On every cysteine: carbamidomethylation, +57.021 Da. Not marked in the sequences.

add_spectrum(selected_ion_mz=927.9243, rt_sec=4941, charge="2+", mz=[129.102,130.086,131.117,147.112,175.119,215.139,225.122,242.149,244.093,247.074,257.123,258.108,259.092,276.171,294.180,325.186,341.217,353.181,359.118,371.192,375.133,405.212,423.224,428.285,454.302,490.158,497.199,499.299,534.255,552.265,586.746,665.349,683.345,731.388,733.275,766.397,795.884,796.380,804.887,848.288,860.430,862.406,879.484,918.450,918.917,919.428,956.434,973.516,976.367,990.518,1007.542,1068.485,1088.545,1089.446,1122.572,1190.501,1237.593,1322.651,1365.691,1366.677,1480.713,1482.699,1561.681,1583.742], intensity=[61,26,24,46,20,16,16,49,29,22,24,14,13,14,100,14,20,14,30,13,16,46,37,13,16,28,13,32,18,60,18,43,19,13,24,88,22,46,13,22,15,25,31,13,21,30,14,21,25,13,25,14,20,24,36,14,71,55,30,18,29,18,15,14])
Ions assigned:
147.112,y1
294.180,y2
423.224,y3
552.265,y4
665.349,y5
766.397,y6
879.484,y7
1007.542,y8
1122.572,y9
1237.593,y10
1365.691,y11
683.345,y11++
1480.713,y12
804.887,y13++
862.406,y14++
247.074,b2
375.133,b3
490.158,b4
733.275,b6
976.367,b8
1089.446,b9
1190.501,b10
1561.681,b13
129.102,y1-H2O
130.086,y1-NH3
276.171,y2-H2O
405.212,y3-H2O
534.255,y4-H2O
990.518,y8-NH3
795.884,y13-H2O++
796.380,y13-NH3++
586.746,b10-H2O++
918.917,precursor-H2O++
215.139,IT internal
242.149,QI internal
244.093,DQ internal
259.092,EE internal
359.118,DQD internal
Call: MDQDKDDQITLEEFK
Assignment confidence: 99%
Could also be: none in contention
Modifications: none; Formula: C78H123N19O31S; Precursor mass error: -0.7 ppm; Explained intensity: 71%; Bond coverage: 14 of 14; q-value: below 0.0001; From protein: Hippocalcin-like protein 4 (Hpcal4, Q8BGZ1); Position in protein: 158-172; Species: Mus musculus; Precursor neutral mass: 1853.834 Da; Order not fixed by the main ion series: none

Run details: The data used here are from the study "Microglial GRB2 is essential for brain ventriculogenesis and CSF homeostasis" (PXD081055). Derived from Mus musculus. Recorded for this sample: material: whole brain; genotype: microglia-specific Grb2 knockout (Cx3cr1-Cre Grb2 fl/fl); health: hydrocephalus. Digest: trypsin. Spectra were acquired by HCD fragmentation; the instrument was Q Exactive Plus.